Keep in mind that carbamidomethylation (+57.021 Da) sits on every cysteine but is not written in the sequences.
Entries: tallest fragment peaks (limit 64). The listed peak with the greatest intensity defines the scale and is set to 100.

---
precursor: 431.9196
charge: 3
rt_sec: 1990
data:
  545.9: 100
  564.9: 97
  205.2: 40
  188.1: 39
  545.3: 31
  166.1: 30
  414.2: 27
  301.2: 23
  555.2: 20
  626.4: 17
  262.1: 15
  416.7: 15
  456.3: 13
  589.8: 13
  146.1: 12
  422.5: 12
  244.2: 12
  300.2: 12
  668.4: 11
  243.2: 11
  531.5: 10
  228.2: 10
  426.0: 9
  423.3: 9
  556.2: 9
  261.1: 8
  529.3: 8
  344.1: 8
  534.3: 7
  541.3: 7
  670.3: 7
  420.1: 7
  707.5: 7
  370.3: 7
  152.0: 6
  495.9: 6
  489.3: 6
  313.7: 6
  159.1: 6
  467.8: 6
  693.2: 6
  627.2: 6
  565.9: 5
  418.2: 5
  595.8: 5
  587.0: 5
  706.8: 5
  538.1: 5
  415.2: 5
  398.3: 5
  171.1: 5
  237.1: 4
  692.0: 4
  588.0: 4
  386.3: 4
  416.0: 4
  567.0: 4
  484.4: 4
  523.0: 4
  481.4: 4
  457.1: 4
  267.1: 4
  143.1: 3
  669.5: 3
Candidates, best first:
1. GRLEVLHKGVW: 99%
Calculated mass: 1292.7353 Da; Protein: CD5 antigen-like (CD5L, O43866); Position in protein: 255-265; Species: Homo sapiens; Peptide ends: one end was not made by the enzyme; Stretches of unproven order: G1-L3, K8-G9
Fragment annotation: [(159.1, "imm W"), (188.1, "y1-NH3"), (205.2, "y1"), (313.7, "y5 2+"), (370.3, "y6 2+"), (426.0, "parent-H2O 3+"), (456.3, "b4"), (457.1, "b4 isotope"), (484.4, "y8 2+"), (489.3, "y4"), (495.9, "b9 2+"), (545.3, "b10 2+"), (555.2, "b5"), (556.2, "b5 isotope"), (626.4, "y5"), (627.2, "y5 isotope"), (668.4, "b6"), (669.5, "b6 isotope")]

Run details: Taxon: Homo sapiens. Conditions of this sample: method: Orbitrap Fusion Lumos, chymotrypsin digest, CID. Proteins were digested with chymotrypsin. MS2 fragmentation method: CID. Fragments were measured at unit resolution, so match them within 0.5 m/z.